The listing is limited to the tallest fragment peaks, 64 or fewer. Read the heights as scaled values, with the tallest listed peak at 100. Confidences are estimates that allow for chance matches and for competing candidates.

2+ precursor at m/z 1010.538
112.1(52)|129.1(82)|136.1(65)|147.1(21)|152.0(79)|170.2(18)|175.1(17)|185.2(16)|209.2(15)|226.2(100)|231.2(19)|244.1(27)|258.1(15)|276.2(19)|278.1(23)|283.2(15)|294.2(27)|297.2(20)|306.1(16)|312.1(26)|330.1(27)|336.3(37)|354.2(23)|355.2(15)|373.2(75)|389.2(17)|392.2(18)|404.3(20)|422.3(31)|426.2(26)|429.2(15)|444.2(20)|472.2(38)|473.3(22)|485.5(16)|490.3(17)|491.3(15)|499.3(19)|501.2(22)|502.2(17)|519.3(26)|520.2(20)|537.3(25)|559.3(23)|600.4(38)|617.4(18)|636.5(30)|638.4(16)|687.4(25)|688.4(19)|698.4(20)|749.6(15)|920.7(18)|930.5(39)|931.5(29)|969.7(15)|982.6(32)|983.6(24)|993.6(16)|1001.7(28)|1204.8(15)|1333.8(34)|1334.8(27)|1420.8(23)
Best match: KPQFVSPGQMGNIVDKFK
Assignment confidence: firm, 98%
PTMs: none; Molecular formula: C92H146N24O25S; Calculated monoisotopic mass: 2019.0612 Da; Matched intensity: 40%
Fragment matches: 147.1 -> y1; 294.2 -> y2; 422.3 -> y3; 537.3 -> y4; 636.5 -> y5; 749.6 -> y6; 920.7 -> y8; 1333.8 -> y12; 1420.8 -> y13; 226.2 -> b2; 354.2 -> b3; 501.2 -> b4; 600.4 -> b5; 687.4 -> b6; 485.5 -> b9²⁺; 129.1 -> y1-H2O; 276.2 -> y2-H2O; 404.3 -> y3-H2O; 519.3 -> y4-H2O; 209.2 -> b2-NH3; 336.3 -> b3-H2O; 1001.7 -> prec-H2O²⁺; 1334.8 -> y12 13C

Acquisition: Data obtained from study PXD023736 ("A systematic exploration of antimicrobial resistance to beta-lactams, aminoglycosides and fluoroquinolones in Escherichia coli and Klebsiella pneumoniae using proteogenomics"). The sample was obtained from Escherichia coli. Experimental condition: material: cell pellet; medium: Mueller-Hinton II broth; time: overnight culture. Proteins were digested with trypsin. Acquisition details: instrument Orbitrap Fusion Lumos, fragmentation HCD. Expect fragment mass errors of up to 0.5 m/z.